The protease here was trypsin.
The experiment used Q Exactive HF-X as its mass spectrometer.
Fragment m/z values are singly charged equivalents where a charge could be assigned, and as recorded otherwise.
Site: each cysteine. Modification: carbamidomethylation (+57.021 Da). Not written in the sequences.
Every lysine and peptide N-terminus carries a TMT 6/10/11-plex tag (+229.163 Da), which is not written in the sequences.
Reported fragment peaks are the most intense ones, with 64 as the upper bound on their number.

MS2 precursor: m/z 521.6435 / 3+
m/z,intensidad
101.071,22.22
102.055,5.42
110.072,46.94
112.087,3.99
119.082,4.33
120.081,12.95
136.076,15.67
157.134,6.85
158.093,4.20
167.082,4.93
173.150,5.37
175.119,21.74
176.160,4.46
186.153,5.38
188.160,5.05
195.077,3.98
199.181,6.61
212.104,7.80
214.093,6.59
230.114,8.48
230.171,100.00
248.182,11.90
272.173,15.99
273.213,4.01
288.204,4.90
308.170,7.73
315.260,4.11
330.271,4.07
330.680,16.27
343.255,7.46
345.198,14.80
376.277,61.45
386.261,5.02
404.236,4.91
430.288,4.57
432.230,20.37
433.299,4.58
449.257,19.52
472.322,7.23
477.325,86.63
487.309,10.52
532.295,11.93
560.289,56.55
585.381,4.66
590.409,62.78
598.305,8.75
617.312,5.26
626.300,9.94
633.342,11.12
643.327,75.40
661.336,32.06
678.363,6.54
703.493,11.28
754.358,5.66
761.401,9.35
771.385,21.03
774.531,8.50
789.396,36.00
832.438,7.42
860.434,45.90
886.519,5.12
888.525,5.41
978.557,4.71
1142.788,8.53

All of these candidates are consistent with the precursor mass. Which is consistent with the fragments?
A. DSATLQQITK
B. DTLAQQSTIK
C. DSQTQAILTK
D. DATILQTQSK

DSQTQAILTK (C). How many b and y ions does each candidate match? 5 for A, 3 for B, 11 for C and 2 for D.

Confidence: high
Fragment matches: imm Q at 101.071, internal-QT-H2O at 212.104, internal-QT at 230.114, tag ion at 230.171, b1 at 345.198, y1 at 376.277, a2 at 404.236, b2 at 432.230, y2 at 477.325, a3 at 532.295, b3 at 560.289, y3 at 590.409, a4 at 633.342, b4-H2O at 643.327, b4 at 661.336, y4 at 703.493, a5 at 761.401, b5-H2O at 771.385, y5 at 774.531, b5 at 789.396, a6 at 832.438, b6 at 860.434